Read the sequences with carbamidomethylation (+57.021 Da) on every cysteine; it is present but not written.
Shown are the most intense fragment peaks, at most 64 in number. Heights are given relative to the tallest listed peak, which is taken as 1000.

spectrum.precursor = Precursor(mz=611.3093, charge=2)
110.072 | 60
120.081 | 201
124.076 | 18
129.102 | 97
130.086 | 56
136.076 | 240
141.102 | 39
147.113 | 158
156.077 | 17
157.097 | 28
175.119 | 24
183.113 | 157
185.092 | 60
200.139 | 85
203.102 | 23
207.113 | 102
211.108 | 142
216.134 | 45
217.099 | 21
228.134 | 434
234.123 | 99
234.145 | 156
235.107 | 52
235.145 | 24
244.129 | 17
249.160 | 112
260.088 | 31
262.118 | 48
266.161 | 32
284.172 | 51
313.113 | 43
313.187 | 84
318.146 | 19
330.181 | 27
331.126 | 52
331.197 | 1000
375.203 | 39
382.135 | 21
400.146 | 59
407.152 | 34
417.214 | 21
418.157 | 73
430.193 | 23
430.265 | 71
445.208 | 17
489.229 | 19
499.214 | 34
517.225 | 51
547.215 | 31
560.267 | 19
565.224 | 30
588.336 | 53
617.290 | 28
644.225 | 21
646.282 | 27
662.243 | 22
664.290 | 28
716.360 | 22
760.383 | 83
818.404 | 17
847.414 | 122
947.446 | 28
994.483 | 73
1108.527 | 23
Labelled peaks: 147.113 = y1; 234.145 = y2; 331.197 = y3; 430.265 = y4; 588.336 = y6; 760.383 = y8; 847.414 = y9; 994.483 = y10; 1108.527 = y11; 228.134 = b2; 375.203 = b3; 129.102 = y1-H2O; 130.086 = y1-NH3; 216.134 = y2-H2O; 313.187 = y3-H2O; 489.229 = y10-NH3++; 211.108 = b2-NH3; 445.208 = b4-NH3; 200.139 = a2; 157.097 = internal-PS-CO; 185.092 = internal-PS; 207.113 = internal-FS-CO; 217.099 = internal-FS-H2O; 234.123 = internal-NF-CO; 235.107 = internal-FS; 260.088 = internal-SGD; 262.118 = internal-NF; 331.126 = internal-GDSA; 120.081 = immonium F
Proposed sequence: INFSGDSAVPSK (very high, 99%)
Bond coverage: 9 of 11
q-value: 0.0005
Measured neutral mass: 1220.604 Da
Order not shown by the fragments: G5-D6, S7-A8

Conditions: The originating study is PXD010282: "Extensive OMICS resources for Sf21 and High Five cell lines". Species in the dataset: Spodoptera frugiperda and Trichoplusia ni. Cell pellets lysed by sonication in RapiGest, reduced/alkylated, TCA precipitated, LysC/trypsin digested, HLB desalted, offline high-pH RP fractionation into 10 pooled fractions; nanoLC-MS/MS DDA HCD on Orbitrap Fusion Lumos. Sample details: strain: Sf21; material: cells; extract: tryptic peptides, high pH reversed-phase prefractionated; method: MaxQuant Andromeda peak list, HCD FTMS. Digest: trypsin. Fragment m/z values are singly charged equivalents where a charge could be assigned, and as recorded otherwise.